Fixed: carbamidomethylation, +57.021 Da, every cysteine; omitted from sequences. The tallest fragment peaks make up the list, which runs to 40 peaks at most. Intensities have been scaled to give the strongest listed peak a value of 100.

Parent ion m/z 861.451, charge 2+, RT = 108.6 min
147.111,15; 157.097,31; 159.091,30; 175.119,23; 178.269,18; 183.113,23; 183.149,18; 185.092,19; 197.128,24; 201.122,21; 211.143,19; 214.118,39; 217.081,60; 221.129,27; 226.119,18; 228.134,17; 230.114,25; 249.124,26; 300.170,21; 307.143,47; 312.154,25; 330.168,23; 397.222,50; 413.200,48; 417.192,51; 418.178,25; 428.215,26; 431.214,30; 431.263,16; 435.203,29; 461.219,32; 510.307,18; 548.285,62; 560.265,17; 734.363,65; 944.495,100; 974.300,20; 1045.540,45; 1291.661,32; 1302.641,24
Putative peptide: TDLTFVTPLWLQCK (prob. 99%)
Formula: C80H124N18O22S
Monoisotopic mass: 1720.8858 Da
Matched intensity: 74%
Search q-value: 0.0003
Assignments: 147.11 (y(1)) | 159.09 (Imm-W) | 183.11 (int. VT-H2O) | 183.15 (int. PL-CO) | 201.12 (int. VT) | 211.14 (int. PL) | 217.08 (b(2)) | 221.13 (int. TF-CO) | 249.12 (int. TF) | 300.17 (int. LW) | 307.14 (y(2)) | 312.15 (b(3)-H2O) | 330.17 (b(3)) | 397.22 (int. PLW) | 413.20 (b(4)-H2O) | 417.19 (y(3)-H2O) | 418.18 (y(3)-NH3) | 431.21 (b(4)) | 435.20 (y(3)) | 510.31 (int. PLWL) | 548.29 (y(4)) | 560.27 (b(5)-H2O) | 734.36 (y(5)) | 944.50 (y(7)) | 1045.54 (y(8)) | 1291.66 (y(10))

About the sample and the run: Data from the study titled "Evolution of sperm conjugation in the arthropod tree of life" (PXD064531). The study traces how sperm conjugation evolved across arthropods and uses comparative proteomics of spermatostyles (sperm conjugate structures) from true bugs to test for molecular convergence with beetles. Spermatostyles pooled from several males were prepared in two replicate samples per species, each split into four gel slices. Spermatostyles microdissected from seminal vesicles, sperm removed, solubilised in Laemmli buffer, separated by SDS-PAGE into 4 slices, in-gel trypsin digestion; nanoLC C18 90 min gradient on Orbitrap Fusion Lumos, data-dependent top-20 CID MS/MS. Experimental condition: organism: Cuerna striata; material: spermatostyles (pooled from several males); extract: SDS-PAGE gel slice, in-gel tryptic digest; fraction: gel slice 3. Enzyme used for proteolysis: trypsin. These spectra were measured on Orbitrap Fusion Lumos.